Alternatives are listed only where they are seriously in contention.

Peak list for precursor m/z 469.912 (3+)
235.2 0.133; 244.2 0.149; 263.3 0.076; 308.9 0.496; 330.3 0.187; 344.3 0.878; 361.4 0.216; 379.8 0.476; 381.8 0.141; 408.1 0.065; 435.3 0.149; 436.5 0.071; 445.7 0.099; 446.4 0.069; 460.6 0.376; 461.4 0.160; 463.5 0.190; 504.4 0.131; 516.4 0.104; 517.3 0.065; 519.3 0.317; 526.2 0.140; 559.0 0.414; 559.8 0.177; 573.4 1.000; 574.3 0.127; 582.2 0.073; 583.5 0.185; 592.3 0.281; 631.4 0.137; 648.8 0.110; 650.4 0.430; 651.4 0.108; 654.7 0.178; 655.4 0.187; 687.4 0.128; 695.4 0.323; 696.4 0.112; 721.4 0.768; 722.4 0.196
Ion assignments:
* 650.4 = y6
* 721.4 = y7
* 361.4 = y7 2+
* 445.7 = y9 2+
* 519.3 = b4
* 308.9 = b5 2+
* 687.4 = b6
* 344.3 = b6 2+
* 379.8 = b7 2+
* 408.1 = b8 2+
* 582.2 = b11 2+
* 446.4 = y4-H2O
* 631.4 = b12 2+ or y12-H2O 2+
* 651.4 = y6 13C
* 722.4 = y7 13C
Candidates, best first:
1. KFENPAAGEAFVK: 95%
Theoretical neutral mass: 1406.7194 Da | Share of listed intensity explained: 46% | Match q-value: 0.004 | Residues whose order the peaks leave open: K1-N4, E9-F11, V12-K13

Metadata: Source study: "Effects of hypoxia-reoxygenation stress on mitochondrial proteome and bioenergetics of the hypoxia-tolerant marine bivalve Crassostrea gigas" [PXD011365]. Sample from Magallana gigas. Peptides were generated by digestion with trypsin. Fragments were measured at unit resolution, so match them within 0.5 m/z.